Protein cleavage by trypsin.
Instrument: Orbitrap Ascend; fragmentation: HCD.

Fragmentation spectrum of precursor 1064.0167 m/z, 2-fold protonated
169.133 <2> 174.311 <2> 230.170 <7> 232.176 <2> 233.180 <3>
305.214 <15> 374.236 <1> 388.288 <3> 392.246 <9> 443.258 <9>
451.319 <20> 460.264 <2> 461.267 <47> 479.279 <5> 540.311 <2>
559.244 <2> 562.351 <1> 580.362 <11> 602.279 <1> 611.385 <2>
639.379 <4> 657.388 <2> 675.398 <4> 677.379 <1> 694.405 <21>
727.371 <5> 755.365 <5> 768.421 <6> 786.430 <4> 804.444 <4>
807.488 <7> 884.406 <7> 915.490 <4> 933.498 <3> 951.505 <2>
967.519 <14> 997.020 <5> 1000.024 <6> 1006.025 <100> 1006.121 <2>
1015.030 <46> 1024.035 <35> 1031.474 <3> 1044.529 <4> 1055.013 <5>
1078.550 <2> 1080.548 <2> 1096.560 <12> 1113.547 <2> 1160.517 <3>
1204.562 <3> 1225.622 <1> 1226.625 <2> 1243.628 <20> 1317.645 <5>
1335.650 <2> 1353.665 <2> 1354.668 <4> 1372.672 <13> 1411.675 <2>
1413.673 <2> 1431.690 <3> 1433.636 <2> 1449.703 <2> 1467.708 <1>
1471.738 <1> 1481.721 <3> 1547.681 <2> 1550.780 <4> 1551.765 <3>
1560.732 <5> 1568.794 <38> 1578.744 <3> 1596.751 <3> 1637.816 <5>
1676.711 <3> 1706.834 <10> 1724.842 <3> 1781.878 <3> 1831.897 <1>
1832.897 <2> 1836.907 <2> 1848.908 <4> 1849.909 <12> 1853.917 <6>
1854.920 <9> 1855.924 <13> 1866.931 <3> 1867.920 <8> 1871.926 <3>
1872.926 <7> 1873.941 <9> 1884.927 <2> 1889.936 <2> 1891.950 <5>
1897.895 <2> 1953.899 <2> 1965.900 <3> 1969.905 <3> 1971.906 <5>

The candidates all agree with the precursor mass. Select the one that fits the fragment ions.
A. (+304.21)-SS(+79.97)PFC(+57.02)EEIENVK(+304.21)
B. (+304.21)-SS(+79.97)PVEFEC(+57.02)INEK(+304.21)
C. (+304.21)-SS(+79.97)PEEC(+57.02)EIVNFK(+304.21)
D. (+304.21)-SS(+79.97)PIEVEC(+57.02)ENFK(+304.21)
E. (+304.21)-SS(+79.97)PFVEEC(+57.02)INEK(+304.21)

The answer is B, (+304.21)-SS(+79.97)PVEFEC(+57.02)INEK(+304.21). Matching b and y ions: 6 for A, 19 for B, 6 for C, 6 for D and 16 for E.

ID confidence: 0.99
Assignments:
  305.214 cleaved tag
  392.246 b1
  451.319 y1
  461.267 b2-H3PO4
  559.244 b2
  562.351 y2-H2O
  580.362 y2
  602.279 internal PVEFE
  657.388 b4-H3PO4
  677.379 y3-NH3
  694.405 y3
  727.371 y9-H2O++
  755.365 b4
  786.430 b5-H3PO4
  807.488 y4
  884.406 b5
  933.498 b6-H3PO4
  967.519 y5
  1015.030 prec-H3PO4++
  1031.474 b6
  1055.013 prec-H2O++
  1078.550 y6-H2O
  1096.560 y6
  1160.517 b7
  1225.622 y7-H2O
  1226.625 y7-H2O isotope
  1243.628 y7
  1335.650 b9-H3PO4
  1354.668 y8-H2O
  1372.672 y8
  1433.636 b9
  1449.703 b10-H3PO4
  1471.738 y9
  1547.681 b10
  1550.780 y10-H2O
  1551.765 y10-NH3
  1568.794 y10
  1578.744 b11-H3PO4
  1637.816 y11-H3PO4
  1676.711 b11